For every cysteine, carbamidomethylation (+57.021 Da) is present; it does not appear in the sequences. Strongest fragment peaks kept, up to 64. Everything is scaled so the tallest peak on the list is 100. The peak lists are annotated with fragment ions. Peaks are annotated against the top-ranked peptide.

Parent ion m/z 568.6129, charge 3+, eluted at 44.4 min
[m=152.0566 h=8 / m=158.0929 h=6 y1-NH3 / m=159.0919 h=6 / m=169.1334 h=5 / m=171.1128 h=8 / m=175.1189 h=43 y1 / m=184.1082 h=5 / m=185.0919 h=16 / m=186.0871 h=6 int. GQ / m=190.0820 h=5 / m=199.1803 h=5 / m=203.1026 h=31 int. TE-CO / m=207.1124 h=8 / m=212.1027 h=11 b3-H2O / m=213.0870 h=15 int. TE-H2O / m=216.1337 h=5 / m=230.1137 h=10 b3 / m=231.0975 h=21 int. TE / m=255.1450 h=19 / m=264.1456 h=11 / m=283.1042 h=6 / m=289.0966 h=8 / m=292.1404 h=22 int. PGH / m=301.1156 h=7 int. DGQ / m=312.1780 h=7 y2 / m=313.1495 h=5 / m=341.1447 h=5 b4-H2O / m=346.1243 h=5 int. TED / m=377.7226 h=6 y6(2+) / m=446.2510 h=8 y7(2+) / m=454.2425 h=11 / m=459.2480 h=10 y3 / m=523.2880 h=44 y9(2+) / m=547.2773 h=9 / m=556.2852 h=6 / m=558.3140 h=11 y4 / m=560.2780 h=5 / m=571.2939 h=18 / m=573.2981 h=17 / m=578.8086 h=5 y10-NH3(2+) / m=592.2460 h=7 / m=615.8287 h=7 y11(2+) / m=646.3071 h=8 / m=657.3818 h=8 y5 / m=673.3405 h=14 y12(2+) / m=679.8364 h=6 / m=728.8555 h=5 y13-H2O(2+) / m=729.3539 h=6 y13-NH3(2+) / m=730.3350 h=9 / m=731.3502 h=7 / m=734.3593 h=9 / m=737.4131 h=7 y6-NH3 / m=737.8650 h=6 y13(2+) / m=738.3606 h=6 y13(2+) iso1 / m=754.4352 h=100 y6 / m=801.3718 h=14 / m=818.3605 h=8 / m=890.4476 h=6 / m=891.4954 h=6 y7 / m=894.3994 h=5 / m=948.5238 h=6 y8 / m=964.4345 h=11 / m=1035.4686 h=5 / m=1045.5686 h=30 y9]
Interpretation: GATEDGQPGHPVVFHR
Conf.: 99%
Close rivals: none
PTMs: none; Chemical formula: C74H110N24O23; Error: -0.4 ppm; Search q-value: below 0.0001; Protein match: MobA-like NTP transferase domain-containing protein (SPO1627, Q5LSY7); Protein positions: 129-144; Order not fixed by the main ion series: G1-T3, G6-Q7

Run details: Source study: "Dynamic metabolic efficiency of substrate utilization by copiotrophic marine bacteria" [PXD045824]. The study's record names Alteromonas macleodii and Ruegeria pomeroyi DSS-3. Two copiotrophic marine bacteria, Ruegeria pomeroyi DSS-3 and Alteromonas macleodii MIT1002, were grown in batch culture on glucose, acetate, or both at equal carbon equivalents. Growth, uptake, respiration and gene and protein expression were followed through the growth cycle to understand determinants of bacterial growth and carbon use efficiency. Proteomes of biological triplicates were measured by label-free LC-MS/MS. Sample conditions: strain: DSS-3; material: cells; medium: glucose + acetate. The protein sample was treated with trypsin for digestion. Recorded on Orbitrap Fusion.